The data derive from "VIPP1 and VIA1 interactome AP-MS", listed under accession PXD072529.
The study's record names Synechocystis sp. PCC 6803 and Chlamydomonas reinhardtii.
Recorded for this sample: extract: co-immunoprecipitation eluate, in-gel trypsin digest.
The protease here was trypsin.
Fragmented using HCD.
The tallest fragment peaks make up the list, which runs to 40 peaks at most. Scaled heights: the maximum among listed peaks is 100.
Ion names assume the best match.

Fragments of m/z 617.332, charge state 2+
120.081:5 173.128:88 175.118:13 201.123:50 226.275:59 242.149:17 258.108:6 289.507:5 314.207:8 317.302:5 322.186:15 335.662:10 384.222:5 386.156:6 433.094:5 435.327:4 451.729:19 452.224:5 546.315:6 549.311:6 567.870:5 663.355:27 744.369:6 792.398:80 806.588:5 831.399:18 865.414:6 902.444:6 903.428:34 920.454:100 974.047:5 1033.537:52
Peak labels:
- y1 +R, 175.12
- y2 +F, 322.19
- y4 +NL, 549.31
- y5 +N, 663.36
- y6 +E, 792.40
- y7 +Q, 920.45
- y8 +L, 1033.54
- b2 +SL, 201.12
- b3 +L, 314.21
- y7-H2O, 902.44
- y7-NH3, 903.43
- y7-H2O 2+, 451.73
- a2, 173.13
- LQ internal, 242.15
- QE internal, 258.11
- immonium F, 120.08
Peptide call: SLLQENNLFR [confident, 99%]
Modifications: none | Elemental formula: C54H88N16O17 | Theoretical neutral mass: 1232.6513 Da | Bonds covered: 7 of 9 | Precursor neutral mass: 1232.649 Da | Termini: one end was not made by the enzyme | Residues the ladder does not order: S1-L2, N7-L8